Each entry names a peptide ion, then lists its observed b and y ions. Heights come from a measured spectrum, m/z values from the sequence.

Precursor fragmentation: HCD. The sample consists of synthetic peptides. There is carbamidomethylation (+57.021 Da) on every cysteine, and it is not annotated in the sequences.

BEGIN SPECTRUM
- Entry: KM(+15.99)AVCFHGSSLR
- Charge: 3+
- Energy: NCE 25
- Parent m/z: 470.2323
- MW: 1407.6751
m/e|Rel. Int.|assignment
1062.515|0.020|y9
963.447|0.106|y8
803.416|0.074|y7
753.342|0.160|b6
656.347|0.272|y6
640.797|0.872|y11++
617.789|0.028|b11++
606.274|0.084|b5
567.280|0.744|y10++
561.247|0.036|b10++
531.761|0.166|y9++
519.289|1.000|y5
517.731|0.025|b9++
482.227|0.173|y8++
474.215|0.086|b8++
462.267|0.140|y4
446.243|0.053|b4
445.704|0.261|b7++
402.212|0.056|y7++
375.235|0.034|y3
347.175|0.012|b3
328.677|0.288|y6++
303.641|0.013|b5++
276.138|0.041|b2
175.119|0.108|y1
END SPECTRUM

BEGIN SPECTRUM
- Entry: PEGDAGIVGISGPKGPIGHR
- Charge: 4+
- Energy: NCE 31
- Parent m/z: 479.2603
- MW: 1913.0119
m/e|Rel. Int.|assignment
1005.559|0.020|y10
918.527|0.018|y9
861.505|0.019|y8
796.384|0.038|b9
668.349|0.020|b15++
640.294|0.232|b7
637.870|0.329|y13++
636.358|0.158|y6
606.327|0.022|y19+++
588.336|1.000|y12++
579.336|0.137|y5
559.825|0.132|y11++
527.210|0.259|b6
503.283|0.530|y10++
482.284|0.015|y15+++
482.283|0.015|y4
470.188|0.033|b5
459.767|0.163|y9++
431.256|0.069|y8++
425.582|0.026|y13+++
399.151|0.174|b4
392.560|0.016|y12+++
382.730|0.012|y7++
373.552|0.018|y11+++
369.199|0.086|y3
335.858|0.006|y10+++
312.178|0.016|y2
284.124|0.058|b3
227.103|0.061|b2
175.119|0.111|y1
END SPECTRUM

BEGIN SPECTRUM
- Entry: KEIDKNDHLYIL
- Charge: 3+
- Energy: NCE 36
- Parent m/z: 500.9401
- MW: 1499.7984
m/e|Rel. Int.|assignment
1093.564|0.060|b9
980.480|0.124|b8
843.421|0.075|b7
773.419|0.107|y6
685.359|0.029|b11++
628.817|0.393|b10++
614.351|0.059|b5
547.285|0.852|b9++
490.743|0.622|b8++
486.256|0.179|b4
387.213|0.022|y6++
371.229|0.129|b3
258.145|0.129|b2
245.186|0.177|y2
132.102|1.000|y1
END SPECTRUM

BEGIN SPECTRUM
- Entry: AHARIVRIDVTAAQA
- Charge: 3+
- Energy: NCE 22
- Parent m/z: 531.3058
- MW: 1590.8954
m/e|Rel. Int.|assignment
751.931|0.317|b14++
687.902|1.000|b13++
652.383|0.693|b12++
616.865|0.095|b11++
566.341|0.013|b10++
516.807|0.011|b9++
289.151|0.011|y3
218.114|0.065|y2
END SPECTRUM

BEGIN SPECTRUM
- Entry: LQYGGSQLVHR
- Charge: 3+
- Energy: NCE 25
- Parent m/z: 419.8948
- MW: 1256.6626
m/e|Rel. Int.|assignment
853.464|0.085|y8
796.442|0.044|y7
739.421|0.029|y6
734.347|0.024|b7
652.389|0.033|y5
572.797|0.092|y10++
524.330|0.116|y4
508.767|1.000|y9++
462.235|0.020|b4
427.236|0.311|y8++
411.246|0.156|y3
405.213|0.028|b3
398.725|0.084|y7++
370.214|0.040|y6++
312.178|0.166|y2
262.669|0.017|y4++
242.150|0.231|b2
175.119|0.111|y1
END SPECTRUM

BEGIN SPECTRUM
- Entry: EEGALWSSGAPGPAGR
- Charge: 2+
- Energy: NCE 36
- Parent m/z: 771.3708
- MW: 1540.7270
m/e|Rel. Int.|assignment
1283.649|0.045|y14
1226.628|0.023|y13
1155.591|0.198|y12
1042.506|0.742|y11
856.427|1.000|y10
773.346|0.012|b7
769.395|0.360|y9
686.314|0.031|b6
682.363|0.247|y8
642.328|0.013|y14++
625.342|0.076|y7
554.305|0.680|y6
500.235|0.042|b5
457.252|0.052|y5
400.230|0.054|y4
387.151|0.134|b4
316.114|0.138|b3
303.178|0.003|y3
259.092|0.053|b2
232.140|0.049|y2
175.119|0.054|y1
END SPECTRUM

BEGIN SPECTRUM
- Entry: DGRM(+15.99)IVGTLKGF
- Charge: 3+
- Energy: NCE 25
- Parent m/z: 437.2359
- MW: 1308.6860
m/e|Rel. Int.|assignment
745.366|0.022|b7
721.424|0.093|y7
688.345|0.080|b6
622.356|1.000|y6
589.276|0.803|b5
565.334|0.092|y5
476.192|0.191|b4
464.287|0.126|y4
361.216|0.021|y7++
351.203|0.171|y3
344.676|0.083|b6++
329.157|0.029|b3
311.682|0.018|y6++
295.142|0.216|b5++
283.171|0.032|y5++
238.600|0.104|b4++
166.086|0.157|y1
END SPECTRUM

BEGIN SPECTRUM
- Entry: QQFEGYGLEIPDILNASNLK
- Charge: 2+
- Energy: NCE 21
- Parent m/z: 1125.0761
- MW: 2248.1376
m/e|Rel. Int.|assignment
1993.028|0.017|y18
1845.959|0.023|y17
1716.917|0.062|y16
1659.895|0.018|y15
1603.800|0.023|b14
1496.832|0.204|y14
1490.716|0.032|b13
1439.810|0.050|y13
1377.632|0.010|b12
1326.726|0.195|y12
1197.684|0.233|y11
1165.552|0.324|b10
1084.600|1.000|y10
1061.047|0.010|y19++
1052.468|0.130|b9
997.017|0.040|y18++
987.547|0.015|y9
923.426|0.099|b8
872.520|0.035|y8
858.962|0.022|y16++
810.342|0.021|b7
759.436|0.105|y7
753.320|0.098|b6
646.352|0.083|y6
590.257|0.016|b5
533.235|0.052|b4
532.309|0.046|y5
461.272|0.068|y4
404.193|0.041|b3
374.240|0.021|y3
260.197|0.014|y2
257.124|0.071|b2
147.113|0.016|y1
END SPECTRUM